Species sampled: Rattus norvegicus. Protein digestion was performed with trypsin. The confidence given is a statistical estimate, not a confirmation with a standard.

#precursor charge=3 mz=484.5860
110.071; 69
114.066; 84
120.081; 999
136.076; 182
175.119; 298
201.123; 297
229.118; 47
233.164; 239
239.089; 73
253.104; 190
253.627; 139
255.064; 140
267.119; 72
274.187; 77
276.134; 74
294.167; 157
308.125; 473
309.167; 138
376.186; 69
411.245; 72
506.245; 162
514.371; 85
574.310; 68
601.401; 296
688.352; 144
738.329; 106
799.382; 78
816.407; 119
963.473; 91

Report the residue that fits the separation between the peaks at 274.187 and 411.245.
The distance between the peaks is 137.058, which fits the residue mass of histidine (H), 137.059.

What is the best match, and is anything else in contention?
{"LFDLFQNYHVR": "near certain, 99%"}

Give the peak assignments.
175.119 → y_1
274.187 → y_2
411.245 → y_3
574.310 → y_4
688.352 → y_5
816.407 → y_6
963.473 → y_7
376.186 → b_3
799.382 → y_6-NH3
233.164 → a_2
201.123 → internal DL-CO
229.118 → internal DL
276.134 → internal FQ
110.071 → H immonium
120.081 → F immonium
136.076 → Y immonium